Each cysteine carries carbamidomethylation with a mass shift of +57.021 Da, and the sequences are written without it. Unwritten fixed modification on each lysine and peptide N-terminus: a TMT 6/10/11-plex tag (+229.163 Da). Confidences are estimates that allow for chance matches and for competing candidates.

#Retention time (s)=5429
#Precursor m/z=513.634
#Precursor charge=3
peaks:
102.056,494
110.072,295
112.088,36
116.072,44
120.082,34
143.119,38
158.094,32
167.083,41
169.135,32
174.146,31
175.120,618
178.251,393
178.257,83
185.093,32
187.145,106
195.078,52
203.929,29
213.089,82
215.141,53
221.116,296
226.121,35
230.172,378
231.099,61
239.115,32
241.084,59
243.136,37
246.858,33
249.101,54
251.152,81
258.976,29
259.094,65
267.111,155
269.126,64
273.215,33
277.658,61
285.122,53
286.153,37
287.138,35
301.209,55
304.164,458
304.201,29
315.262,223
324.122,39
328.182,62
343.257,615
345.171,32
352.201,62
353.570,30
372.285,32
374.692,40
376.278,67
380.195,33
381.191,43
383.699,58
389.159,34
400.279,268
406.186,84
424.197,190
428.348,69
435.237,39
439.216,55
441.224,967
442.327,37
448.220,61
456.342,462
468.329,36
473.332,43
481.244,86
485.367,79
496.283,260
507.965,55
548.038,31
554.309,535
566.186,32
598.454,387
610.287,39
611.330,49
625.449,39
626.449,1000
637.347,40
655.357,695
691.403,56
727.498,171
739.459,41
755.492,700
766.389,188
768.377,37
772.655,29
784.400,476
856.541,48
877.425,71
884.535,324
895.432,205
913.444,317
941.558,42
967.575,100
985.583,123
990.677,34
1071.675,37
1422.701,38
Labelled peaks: 626.45 = b4 | 441.22 = y3 | 755.49 = b5 | 655.36 = y5 | 175.12 = y1 | 343.26 = b1 | 554.31 = y4 | 102.06 = Imm-E | 784.40 = y6 | 456.34 = b2 | 304.16 = y2 | 598.45 = a4 | 230.17 = tag ion | 884.54 = b6 | 913.44 = y7 | 221.12 = y3(2+) | 110.07 = Imm-H | 315.26 = a1 | 895.43 = y7-18 | 424.20 = y3-17 | 766.39 = y6-18 | 727.50 = a5 | 267.11 = internal HQ[+0.9840] | 985.58 = b7 | 187.15 = internal TL-28 | 967.58 = b7-18 | 481.24 = internal ETLH | 213.09 = internal ET-18 | 251.15 = internal LH | 485.37 = a3 | 428.35 = a2 | 259.09 = internal EE | 328.18 = y5(2+) | 352.20 = internal TLH | 448.22 = y7-18(2+) | 231.10 = internal ET | 277.66 = y4(2+) | 241.08 = internal EE-18 | 383.70 = y6-18(2+) | 215.14 = internal TL | 856.54 = a6 | 637.35 = y5-18 | 286.15 = y2-18 | 243.14 = internal LE | 112.09 = Imm-R-17 | 287.14 = y2-17 | 380.20 = internal LHQ[+0.9840] | 158.09 = y1-17 | 239.12 = internal HQ[+0.9840]-28
Ranking: {"LLGLEETLHQ[+0.9840]R": "99%"}
Formula: C65[13C]4H116N17[15N]O21 | Matched intensity: 80% | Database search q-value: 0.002 | Protein match: ATPase AAA-2 domain protein (Dhaf_0389, B8G1T3) | Neutral mass: 1537.880 Da | Residues whose order the peaks leave open: G3-L4

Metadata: Species of origin: Desulfitobacterium hafniense DCB-2. Desulfitobacterium hafniense strain DCB-2 was grown in six conditions (pyruvate fermentation and five respiratory combinations of electron donors: pyruvate, lactate, H2; and acceptors: fumarate, the organohalide 3-chloro-4-hydroxyphenylacetate) to identify proteins linked to each energy metabolism. Triplicate cultures (18 samples) were split over two TMT10plex sets with a pooled bridge channel, each set fractionated into 12 OFF-Gel fractions. Recorded for this sample: strain: DCB-2; material: cells; extract: OFF-Gel peptide fraction; fraction: 03. Proteins were digested with trypsin. Setup: Orbitrap Fusion Lumos, HCD.